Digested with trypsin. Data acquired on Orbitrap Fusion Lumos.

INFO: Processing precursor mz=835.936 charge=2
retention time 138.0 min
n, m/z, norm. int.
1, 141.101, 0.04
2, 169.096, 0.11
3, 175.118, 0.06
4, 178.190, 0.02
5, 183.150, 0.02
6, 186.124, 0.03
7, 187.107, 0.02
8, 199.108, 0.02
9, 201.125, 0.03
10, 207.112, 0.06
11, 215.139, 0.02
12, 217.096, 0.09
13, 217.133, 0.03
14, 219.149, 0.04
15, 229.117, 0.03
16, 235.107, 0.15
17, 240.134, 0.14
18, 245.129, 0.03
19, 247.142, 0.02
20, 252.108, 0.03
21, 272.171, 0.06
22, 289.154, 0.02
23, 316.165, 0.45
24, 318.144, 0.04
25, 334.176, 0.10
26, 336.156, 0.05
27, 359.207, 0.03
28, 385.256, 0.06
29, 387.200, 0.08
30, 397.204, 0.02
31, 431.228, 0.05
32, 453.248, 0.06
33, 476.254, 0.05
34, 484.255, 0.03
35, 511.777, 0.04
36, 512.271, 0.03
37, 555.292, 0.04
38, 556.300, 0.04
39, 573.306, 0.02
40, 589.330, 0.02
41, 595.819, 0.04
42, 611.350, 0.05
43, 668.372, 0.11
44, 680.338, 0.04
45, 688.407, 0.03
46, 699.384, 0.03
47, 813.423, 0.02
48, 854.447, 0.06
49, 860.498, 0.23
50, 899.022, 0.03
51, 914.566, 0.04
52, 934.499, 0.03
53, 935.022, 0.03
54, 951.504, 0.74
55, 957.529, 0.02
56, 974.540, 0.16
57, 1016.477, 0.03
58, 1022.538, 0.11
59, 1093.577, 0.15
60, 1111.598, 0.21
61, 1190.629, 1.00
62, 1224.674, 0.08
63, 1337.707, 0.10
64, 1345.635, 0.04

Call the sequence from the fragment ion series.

Precursor record: m/z 835.936 | charge 2+ | neutral mass 1669.857 Da.

For the y series, read from the C-terminus and start from water plus a proton (19.018):
y1 175.118: +156.100 = R
y2 272.171: +97.053 = P
y3 385.256: +113.085 = L/I
y5 611.350: +226.094 = a gap, perhaps E + P
y6 668.372: +57.022 = G
y7 854.447: +186.075 = W
y8 951.504: +97.057 = P
y9 1022.538: +71.034 = A
y10 1093.577: +71.039 = A
y11 1190.629: +97.052 = P
y12 1337.707: +147.078 = F
What remains between the final y ion and the whole peptide (MH+)? 333.16 = a gap, perhaps F + W

b series | from N-terminus | start H+ (1.007):
b2 235.107: +234.100 = a gap, perhaps A + Y, or F + S, or H + P
b3 334.176: +99.069 = V

Together the steps give <gap 234.100>VFPAAPWG<gap 226.094>LPR, with each open stretch written as its mass. Mass does not tell L from I, so L stands for either.

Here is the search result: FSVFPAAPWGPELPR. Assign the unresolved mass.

234.100 Da is FS, whose residues add up to 234.100.
226.094 Da is PE, whose residues add up to 226.095.
Calculated mass 1669.862 Da; observed 1669.857 Da.

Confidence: firm, 99%
What each peak is: 141.101 PA-CO internal, 169.096 PA internal, 175.118 y_1, 187.107 SV internal, 207.112 a_2, 217.096 b_2-H2O, 217.133 FP-CO internal, 219.149 VF-CO internal, 235.107 b_2, 240.134 PAA internal, 245.129 FP internal, 247.142 VF internal, 272.171 y_2, 316.165 b_3-H2O, 334.176 b_3, 385.256 y_3, 387.200 FPAA internal, 431.228 SVFP internal, 476.254 y_8^2+, 511.777 y_9^2+, 595.819 y_11^2+, 611.350 y_5, 668.372 y_6, 680.338 PWGPEL internal, 854.447 y_7, 951.504 y_8, 1022.538 y_9, 1093.577 y_10, 1190.629 y_11, 1337.707 y_12